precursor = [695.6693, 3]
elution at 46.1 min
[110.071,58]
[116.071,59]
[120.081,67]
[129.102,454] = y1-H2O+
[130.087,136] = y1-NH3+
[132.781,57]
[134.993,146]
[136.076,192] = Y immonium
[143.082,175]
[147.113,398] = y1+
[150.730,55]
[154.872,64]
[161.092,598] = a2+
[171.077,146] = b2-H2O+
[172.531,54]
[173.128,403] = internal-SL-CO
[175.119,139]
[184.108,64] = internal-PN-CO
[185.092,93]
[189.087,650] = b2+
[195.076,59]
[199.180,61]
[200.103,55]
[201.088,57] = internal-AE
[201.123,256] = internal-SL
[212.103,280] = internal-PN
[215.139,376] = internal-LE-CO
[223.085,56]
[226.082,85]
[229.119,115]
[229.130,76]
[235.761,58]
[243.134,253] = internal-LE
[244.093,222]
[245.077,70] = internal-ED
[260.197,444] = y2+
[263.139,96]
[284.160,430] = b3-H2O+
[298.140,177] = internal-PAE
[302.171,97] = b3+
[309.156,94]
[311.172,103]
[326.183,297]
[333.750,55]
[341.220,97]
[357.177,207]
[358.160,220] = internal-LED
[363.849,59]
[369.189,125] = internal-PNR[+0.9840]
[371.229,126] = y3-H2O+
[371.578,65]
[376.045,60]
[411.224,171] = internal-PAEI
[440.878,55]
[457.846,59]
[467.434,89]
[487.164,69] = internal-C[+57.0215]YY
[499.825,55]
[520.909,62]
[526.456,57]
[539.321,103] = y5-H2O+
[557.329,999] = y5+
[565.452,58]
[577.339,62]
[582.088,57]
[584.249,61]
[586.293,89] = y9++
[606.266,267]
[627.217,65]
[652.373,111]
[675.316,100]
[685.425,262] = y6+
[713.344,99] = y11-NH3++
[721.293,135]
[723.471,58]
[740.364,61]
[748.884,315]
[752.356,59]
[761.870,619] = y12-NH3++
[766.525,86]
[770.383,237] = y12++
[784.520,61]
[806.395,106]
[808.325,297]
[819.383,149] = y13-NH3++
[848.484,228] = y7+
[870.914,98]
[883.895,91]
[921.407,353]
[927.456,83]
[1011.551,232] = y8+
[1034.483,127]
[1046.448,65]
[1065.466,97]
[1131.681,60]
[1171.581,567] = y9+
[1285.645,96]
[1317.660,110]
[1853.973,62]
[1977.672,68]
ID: TSLEDPNR[+0.9840]C[+57.0215]YYKPAEIK [0.50] or TSLEDPN[+0.9840]RC[+57.0215]YYKPAEIK [0.45]
The fragments leave the site open.
Source protein: Phosphorylase b kinase regulatory subunit beta (PHKB, Q93100) | Organism: Homo sapiens

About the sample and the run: Biological source: Homo sapiens. Recorded for this sample: clinical group: histologically normal; time: adult; material: retina; extract: basic reversed-phase peptide fractionation; method: basic reversed-phase fractionation, LTQ Orbitrap Elite; fraction: 24. Proteins were digested with trypsin. The spectra were recorded with HCD fragmentation.